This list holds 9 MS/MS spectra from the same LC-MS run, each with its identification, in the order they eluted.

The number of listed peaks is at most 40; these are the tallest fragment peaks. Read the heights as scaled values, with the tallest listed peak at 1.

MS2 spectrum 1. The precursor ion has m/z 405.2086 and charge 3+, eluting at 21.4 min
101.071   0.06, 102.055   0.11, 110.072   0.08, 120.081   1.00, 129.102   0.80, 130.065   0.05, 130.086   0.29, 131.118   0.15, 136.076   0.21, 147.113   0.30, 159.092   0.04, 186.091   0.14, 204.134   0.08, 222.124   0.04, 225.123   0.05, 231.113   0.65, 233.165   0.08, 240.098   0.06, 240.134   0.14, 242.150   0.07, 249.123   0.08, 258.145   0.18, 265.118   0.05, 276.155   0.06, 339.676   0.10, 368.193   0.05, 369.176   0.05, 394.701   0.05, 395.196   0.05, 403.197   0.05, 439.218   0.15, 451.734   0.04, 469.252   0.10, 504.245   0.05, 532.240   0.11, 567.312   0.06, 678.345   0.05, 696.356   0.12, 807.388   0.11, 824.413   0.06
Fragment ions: [(147.11, "y1 +K"), (276.16, "y2 +E"), (439.22, "y3 +Y"), (567.31, "y4 +K"), (696.36, "y5 +E"), (824.41, "y6 +Q"), (469.25, "y7^2 +L"), (129.10, "y1-H2O"), (130.09, "y1-NH3"), (258.15, "y2-H2O"), (678.35, "y5-H2O"), (339.68, "y5-H2O^2"), (807.39, "y6-NH3"), (102.06, "a1"), (249.12, "a2"), (242.15, "internal-LQ"), (101.07, "imm(Q)"), (120.08, "imm(F)"), (136.08, "imm(Y)")]
Top candidate: EFLQEKYEK
Certainty: near certain
PTMs: none
Calculated mass: 1212.6027 Da

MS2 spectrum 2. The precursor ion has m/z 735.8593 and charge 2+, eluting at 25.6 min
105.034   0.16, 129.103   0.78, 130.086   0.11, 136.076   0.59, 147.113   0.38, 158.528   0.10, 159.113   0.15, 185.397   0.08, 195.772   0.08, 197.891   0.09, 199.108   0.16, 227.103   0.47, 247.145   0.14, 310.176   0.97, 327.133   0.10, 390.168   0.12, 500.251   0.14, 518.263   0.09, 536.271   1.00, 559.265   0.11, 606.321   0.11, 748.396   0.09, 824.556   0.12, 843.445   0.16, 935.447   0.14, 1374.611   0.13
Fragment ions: [(147.11, "y1 +K"), (310.18, "y2 +Y"), (536.27, "y4 +PE"), (606.32, "b5"), (935.45, "b8 +DDV"), (129.10, "y1-H2O"), (130.09, "y1-NH3"), (518.26, "y4-H2O"), (199.11, "b2-NH3"), (227.10, "internal-PE"), (390.17, "internal-PEY"), (136.08, "imm(Y)")]
Top candidate: KSVQYDDVPEYK
Certainty: very likely
PTMs: none
Calculated mass: 1469.7038 Da

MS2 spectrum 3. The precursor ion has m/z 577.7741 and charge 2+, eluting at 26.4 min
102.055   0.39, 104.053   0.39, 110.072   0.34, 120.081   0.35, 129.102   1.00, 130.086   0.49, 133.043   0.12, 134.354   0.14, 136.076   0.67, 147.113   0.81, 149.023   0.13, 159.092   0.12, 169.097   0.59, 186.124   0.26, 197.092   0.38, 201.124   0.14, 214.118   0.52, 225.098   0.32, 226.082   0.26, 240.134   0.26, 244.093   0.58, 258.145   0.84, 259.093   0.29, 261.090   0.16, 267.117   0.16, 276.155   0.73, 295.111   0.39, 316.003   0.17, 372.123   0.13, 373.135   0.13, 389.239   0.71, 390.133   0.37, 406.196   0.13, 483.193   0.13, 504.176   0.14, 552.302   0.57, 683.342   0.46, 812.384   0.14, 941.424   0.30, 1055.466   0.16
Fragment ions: [(147.11, "y1 +K"), (276.16, "y2 +E"), (389.24, "y3 +I"), (552.30, "y4 +Y"), (683.34, "y5 +M"), (812.38, "y6 +E"), (941.42, "y7 +E"), (1055.47, "y8 +N"), (214.12, "b2 +VN"), (129.10, "y1-H2O"), (130.09, "y1-NH3"), (258.15, "y2-H2O"), (197.09, "b2-NH3"), (186.12, "a2"), (226.08, "internal-NE-H2O"), (244.09, "internal-NE"), (259.09, "internal-EE"), (261.09, "internal-EM"), (267.12, "internal-MY-CO"), (295.11, "internal-MY"), (372.12, "internal-EEM-H2O"), (373.14, "internal-NEE"), (390.13, "internal-EEM"), (406.20, "internal-YIE"), (504.18, "internal-NEEM"), (102.06, "imm(E)"), (104.05, "imm(M)"), (136.08, "imm(Y)")]
Top candidate: VNEEMYIEK
Certainty: near certain
PTMs: none
Calculated mass: 1153.5325 Da

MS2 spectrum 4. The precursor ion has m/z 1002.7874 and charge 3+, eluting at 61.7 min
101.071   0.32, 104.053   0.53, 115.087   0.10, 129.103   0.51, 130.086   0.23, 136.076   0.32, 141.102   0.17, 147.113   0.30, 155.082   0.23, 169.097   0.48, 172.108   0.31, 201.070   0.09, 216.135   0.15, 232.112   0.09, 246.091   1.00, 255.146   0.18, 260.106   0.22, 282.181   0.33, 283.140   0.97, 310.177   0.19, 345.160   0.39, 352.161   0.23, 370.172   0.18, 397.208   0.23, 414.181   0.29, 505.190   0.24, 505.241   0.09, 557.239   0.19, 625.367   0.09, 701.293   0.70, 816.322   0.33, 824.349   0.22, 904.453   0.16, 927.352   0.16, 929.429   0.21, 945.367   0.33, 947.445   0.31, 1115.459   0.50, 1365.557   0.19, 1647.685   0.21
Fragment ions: [(147.11, "y1 +K"), (310.18, "y2 +Y"), (397.21, "y3 +S"), (557.24, "y4 +C(+57.02)"), (701.29, "y6 +GS"), (816.32, "y7 +D"), (945.37, "y8 +E"), (1115.46, "y10 +GL"), (1365.56, "y12 +SY"), (1647.69, "y15 +PGQ"), (824.35, "y15^2"), (246.09, "b2 +MN"), (345.16, "b3 +V"), (505.19, "b4 +C(+57.02)"), (947.45, "b8"), (129.10, "y1-H2O"), (130.09, "y1-NH3"), (927.35, "y8-H2O"), (929.43, "b8-H2O"), (141.10, "internal-PA-CO"), (155.08, "internal-PG"), (169.10, "internal-PA"), (216.14, "internal-SK"), (232.11, "internal-VC(+57.02)-CO"), (260.11, "internal-VC(+57.02)"), (282.18, "internal-PAI"), (283.14, "internal-PGQ"), (370.17, "internal-PGQS"), (414.18, "internal-MPGQ"), (101.07, "imm(Q)"), (104.05, "imm(M)"), (136.08, "imm(Y)")]
Top candidate: MNVC(+57.02)VSKQPAIMPGQSYGLEDGSC(+57.02)SYK
Certainty: near certain
PTMs: carbamidomethylation on C4 and carbamidomethylation on C24
Calculated mass: 3005.3391 Da

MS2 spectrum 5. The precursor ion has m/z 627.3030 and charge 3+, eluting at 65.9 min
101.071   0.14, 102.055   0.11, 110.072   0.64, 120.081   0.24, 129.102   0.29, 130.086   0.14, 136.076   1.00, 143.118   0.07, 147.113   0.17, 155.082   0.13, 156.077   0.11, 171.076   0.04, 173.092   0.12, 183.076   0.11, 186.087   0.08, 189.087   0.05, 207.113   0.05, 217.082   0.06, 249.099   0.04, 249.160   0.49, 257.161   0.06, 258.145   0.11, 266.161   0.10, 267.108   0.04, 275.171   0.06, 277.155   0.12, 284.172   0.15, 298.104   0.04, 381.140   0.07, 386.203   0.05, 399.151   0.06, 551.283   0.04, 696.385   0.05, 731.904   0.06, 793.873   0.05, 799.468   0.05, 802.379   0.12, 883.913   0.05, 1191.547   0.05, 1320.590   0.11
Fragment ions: [(147.11, "y1 +K"), (284.17, "y2 +H"), (207.11, "y3^2 +E"), (802.38, "y13^2"), (883.91, "y14^2 +Y"), (277.16, "b2 +LY"), (129.10, "y1-H2O"), (130.09, "y1-NH3"), (266.16, "y2-H2O"), (793.87, "y13-NH3^2"), (249.16, "a2"), (186.09, "internal-AN"), (249.10, "internal-EH-H2O"), (267.11, "internal-EH"), (102.06, "imm(E)"), (110.07, "imm(H)"), (120.08, "imm(F)"), (136.08, "imm(Y)")]
Top candidate: LYANMFERLAEEEHK
Certainty: very likely
PTMs: none
Calculated mass: 1878.8934 Da

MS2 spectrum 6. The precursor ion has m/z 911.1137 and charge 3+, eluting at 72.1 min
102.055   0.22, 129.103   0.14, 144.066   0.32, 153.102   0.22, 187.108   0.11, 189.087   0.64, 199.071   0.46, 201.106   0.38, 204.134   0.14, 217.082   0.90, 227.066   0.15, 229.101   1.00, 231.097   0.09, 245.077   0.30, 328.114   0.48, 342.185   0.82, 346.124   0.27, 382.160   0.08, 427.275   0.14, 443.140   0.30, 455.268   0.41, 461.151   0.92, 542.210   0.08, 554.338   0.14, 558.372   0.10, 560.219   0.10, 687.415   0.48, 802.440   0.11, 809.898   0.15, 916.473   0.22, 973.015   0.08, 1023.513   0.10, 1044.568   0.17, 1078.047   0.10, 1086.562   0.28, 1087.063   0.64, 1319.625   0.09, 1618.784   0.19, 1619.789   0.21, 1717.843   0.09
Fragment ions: [(204.13, "y2 +GK"), (558.37, "y5 +RVV"), (687.42, "y6 +E"), (802.44, "y7 +D"), (1044.57, "y9 +LE"), (1319.63, "y11 +C(+57.02)D"), (1618.78, "y14 +GNK"), (809.90, "y14^2"), (1717.84, "y15 +V"), (1086.56, "y19^2"), (217.08, "b2 +DT"), (346.12, "b3 +E"), (461.15, "b4 +D"), (560.22, "b5 +V"), (129.10, "y1-H2O"), (187.11, "y2-NH3"), (1078.05, "y19-NH3^2"), (199.07, "b2-H2O"), (328.11, "b3-H2O"), (443.14, "b4-H2O"), (542.21, "b5-H2O"), (189.09, "a2"), (201.11, "internal-PM-CO"), (227.07, "internal-ED-H2O"), (229.10, "internal-PM"), (231.10, "internal-TE"), (245.08, "internal-ED"), (342.19, "internal-PMI"), (455.27, "internal-PMIL"), (554.34, "internal-PMILV"), (102.06, "imm(E)"), (1087.06, "y19^2 M+1"), (1619.79, "y14 M+1")]
Top candidate: DTEDVPMILVGNKC(+57.02)DLEDERVVGK
Certainty: near certain
PTMs: carbamidomethylation on C14
Calculated mass: 2730.3204 Da

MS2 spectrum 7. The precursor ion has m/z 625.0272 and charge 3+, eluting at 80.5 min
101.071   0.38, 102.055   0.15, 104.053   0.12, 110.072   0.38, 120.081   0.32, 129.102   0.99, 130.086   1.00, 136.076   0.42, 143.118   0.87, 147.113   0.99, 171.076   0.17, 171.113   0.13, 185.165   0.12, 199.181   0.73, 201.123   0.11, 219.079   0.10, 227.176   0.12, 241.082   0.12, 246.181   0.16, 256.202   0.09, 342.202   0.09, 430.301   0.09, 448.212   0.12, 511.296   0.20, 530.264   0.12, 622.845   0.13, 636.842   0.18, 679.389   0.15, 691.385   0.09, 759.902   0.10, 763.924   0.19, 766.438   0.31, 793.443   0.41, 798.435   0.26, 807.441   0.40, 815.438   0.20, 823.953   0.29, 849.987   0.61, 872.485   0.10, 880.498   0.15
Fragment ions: [(147.11, "y1 +K"), (766.44, "y14^2"), (511.30, "y14^3"), (823.95, "y15^2 +D"), (880.50, "y16^2 +I"), (227.18, "b2 +LI"), (342.20, "b3 +D"), (763.92, "b14^2"), (807.44, "b15^2 +S"), (129.10, "y1-H2O"), (130.09, "y1-NH3"), (815.44, "y15-NH3^2"), (691.39, "b12-NH3^2"), (798.44, "b15-H2O^2"), (199.18, "a2"), (143.12, "internal-GL-CO"), (171.11, "internal-GL"), (201.12, "internal-SL"), (102.06, "imm(E)"), (120.08, "imm(F)")]
Top candidate: LIDFGLARRLENAGSLK
Certainty: very likely
PTMs: none
Calculated mass: 1872.0581 Da

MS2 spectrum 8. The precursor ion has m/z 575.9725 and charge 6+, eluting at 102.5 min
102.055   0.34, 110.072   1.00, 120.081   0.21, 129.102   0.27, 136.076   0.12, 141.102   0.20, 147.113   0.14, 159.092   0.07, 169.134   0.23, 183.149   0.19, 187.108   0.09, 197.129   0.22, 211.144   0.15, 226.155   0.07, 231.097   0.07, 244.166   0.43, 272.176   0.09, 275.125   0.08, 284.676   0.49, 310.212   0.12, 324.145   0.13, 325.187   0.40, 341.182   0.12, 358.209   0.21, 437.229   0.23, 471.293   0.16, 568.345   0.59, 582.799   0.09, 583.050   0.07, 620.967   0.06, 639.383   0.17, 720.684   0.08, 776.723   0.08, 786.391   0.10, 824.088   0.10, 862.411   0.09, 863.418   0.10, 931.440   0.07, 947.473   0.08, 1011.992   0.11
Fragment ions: [(147.11, "y1 +K"), (244.17, "y2 +P"), (358.21, "y3 +N"), (471.29, "y4 +L"), (568.35, "y5 +P"), (284.68, "y5^2"), (639.38, "y6 +A"), (437.23, "b3 +IWH"), (947.47, "b15^2"), (1011.99, "b16^2 +E"), (720.68, "b17^3 +H"), (129.10, "y1-H2O"), (226.16, "y2-H2O"), (341.18, "y3-NH3"), (272.18, "a2"), (169.13, "internal-PV-CO"), (183.15, "internal-PL-CO"), (197.13, "internal-PV"), (211.14, "internal-PL"), (231.10, "internal-TE"), (275.13, "internal-HH"), (310.21, "internal-PVL"), (324.15, "internal-WH"), (325.19, "internal-PLN"), (102.06, "imm(E)"), (110.07, "imm(H)"), (120.08, "imm(F)"), (136.08, "imm(Y)"), (159.09, "imm(W)")]
Top candidate: IWHHTFYNELRVAPEEHPVLLTEAPLNPK
Certainty: very likely
PTMs: none
Calculated mass: 3449.7884 Da

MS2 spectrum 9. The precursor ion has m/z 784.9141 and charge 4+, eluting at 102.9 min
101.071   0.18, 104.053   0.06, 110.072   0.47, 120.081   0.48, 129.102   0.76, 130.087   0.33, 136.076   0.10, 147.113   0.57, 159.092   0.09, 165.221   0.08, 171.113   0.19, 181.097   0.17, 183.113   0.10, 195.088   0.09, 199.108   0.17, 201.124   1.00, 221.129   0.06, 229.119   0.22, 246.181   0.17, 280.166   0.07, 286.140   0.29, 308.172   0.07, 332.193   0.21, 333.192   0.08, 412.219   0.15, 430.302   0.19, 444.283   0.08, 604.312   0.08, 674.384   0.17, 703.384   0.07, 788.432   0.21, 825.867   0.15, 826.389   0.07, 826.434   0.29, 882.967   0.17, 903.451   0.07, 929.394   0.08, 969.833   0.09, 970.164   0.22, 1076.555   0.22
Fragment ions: [(147.11, "y1 +K"), (246.18, "y2 +V"), (430.30, "y4 +LA"), (882.97, "y17^2"), (969.83, "y28^3"), (674.38, "b6"), (788.43, "b7 +N"), (129.10, "y1-H2O"), (130.09, "y1-NH3"), (286.14, "internal-GEV"), (308.17, "internal-IGH"), (412.22, "internal-PTVN"), (110.07, "imm(H)"), (120.08, "imm(F)"), (970.16, "y28^3 M+1")]
Top candidate: KTFPTVNPTTGEVIGHVAEGDRADVDLAVK
Certainty: very likely
PTMs: none
Calculated mass: 3135.6200 Da

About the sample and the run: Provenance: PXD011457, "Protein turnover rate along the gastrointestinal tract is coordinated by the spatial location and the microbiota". Organism of origin: Mus musculus. Epithelial cells were lysed in boiling SDS buffer, digested with LysC by FASP and fractionated by SAX into pH fractions. Mucus samples were prepared by FASP with guanidinium chloride. Analysis was by nanoLC-MS/MS on a Q Exactive. The sample: fraction: SAX fraction pH 3. The data were collected using HCD fragmentation.